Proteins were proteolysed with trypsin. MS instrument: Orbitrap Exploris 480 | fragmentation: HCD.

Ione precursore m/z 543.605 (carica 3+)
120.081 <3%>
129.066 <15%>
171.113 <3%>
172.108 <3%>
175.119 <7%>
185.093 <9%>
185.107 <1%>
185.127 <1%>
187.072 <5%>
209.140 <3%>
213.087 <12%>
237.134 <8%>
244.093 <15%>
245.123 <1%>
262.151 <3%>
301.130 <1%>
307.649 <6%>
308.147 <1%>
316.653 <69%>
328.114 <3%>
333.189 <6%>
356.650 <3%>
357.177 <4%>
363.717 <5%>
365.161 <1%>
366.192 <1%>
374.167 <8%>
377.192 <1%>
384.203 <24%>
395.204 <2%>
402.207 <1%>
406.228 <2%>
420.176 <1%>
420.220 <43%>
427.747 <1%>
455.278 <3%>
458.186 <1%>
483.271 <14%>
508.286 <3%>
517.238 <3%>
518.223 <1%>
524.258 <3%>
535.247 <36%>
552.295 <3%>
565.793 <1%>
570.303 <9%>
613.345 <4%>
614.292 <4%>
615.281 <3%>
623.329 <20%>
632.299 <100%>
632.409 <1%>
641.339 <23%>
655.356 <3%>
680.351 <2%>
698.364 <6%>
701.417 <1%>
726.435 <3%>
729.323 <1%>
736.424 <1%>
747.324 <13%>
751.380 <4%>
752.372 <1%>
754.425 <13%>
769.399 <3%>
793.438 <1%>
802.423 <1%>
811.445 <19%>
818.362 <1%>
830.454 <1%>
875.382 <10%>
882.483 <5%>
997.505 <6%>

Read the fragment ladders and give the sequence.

The precursor ion (m/z 543.605, charge 3+) has a neutral mass of 1627.793 Da.

y ladder from the C-terminus, baseline water + proton = 19.018:
y1 175.119: +156.101 = R
y2 262.151: +87.032 = S
y3 333.189: +71.038 = A
y4 420.220: +87.031 = S
y5 535.247: +115.027 = D
y6 632.299: +97.052 = P
y7 747.324: +115.025 = D
y8 818.362: +71.038 = A
y9 875.382: +57.020 = G
End of the y ladder to MH+: 753.42 = residues left unassigned

b ladder, read from the N-terminal end, beginning with a proton (1.007):
b? 384.203: +383.196 = residues left unassigned
b? 483.271: +99.068 = V
b? 570.303: +87.032 = S
b? 641.339: +71.036 = A
b? 754.425: +113.086 = L/I
b? 811.445: +57.020 = G
b? 882.483: +71.038 = A
b? 997.505: +115.022 = D

Sequence with mass gaps: [gap 383.196]VSALGADPDSASR. L stands for leucine or isoleucine, which have the same mass.

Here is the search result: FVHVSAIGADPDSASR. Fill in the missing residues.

383.196 = FVH (calculated 383.196)
Whole peptide: calculated 1627.795 Da, measured 1627.793.

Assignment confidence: near certain
Peaks accounted for:
m/z 632.299: y6
m/z 316.653: y6^2
m/z 420.220: y4
m/z 535.247: y5
m/z 384.203: b3
m/z 641.339: b6
m/z 623.329: b6-H2O
m/z 811.445: b8
m/z 129.066: GA internal
m/z 244.093: GAD internal
m/z 483.271: b4
m/z 747.324: y7
m/z 754.425: b7
m/z 213.087: DP internal
m/z 875.382: y9
m/z 570.303: b5
m/z 185.093: DP-CO internal
m/z 374.167: y7^2
m/z 237.134: VH internal
m/z 175.119: y1
m/z 307.649: y6-H2O^2
m/z 333.189: y3
m/z 997.505: b10
m/z 187.072: AD internal
m/z 882.483: b9
m/z 613.345: a6
m/z 614.292: y6-H2O
m/z 357.177: IGAD internal
m/z 262.151: y2
m/z 328.114: DPD internal
m/z 120.081: immonium F
m/z 517.238: y5-H2O
m/z 552.295: b5-H2O
m/z 209.140: VH-CO internal
m/z 455.278: a4
m/z 171.113: IG internal
m/z 395.204: HVSA internal
m/z 406.228: b8^2
m/z 365.161: y7-H2O^2
m/z 793.438: b8-H2O
m/z 402.207: y4-H2O
m/z 518.223: y5-NH3
m/z 366.192: b3-H2O
m/z 185.127: AI internal
m/z 729.323: y7-H2O
m/z 818.362: y8
m/z 245.123: y2-NH3
m/z 458.186: PDSAS internal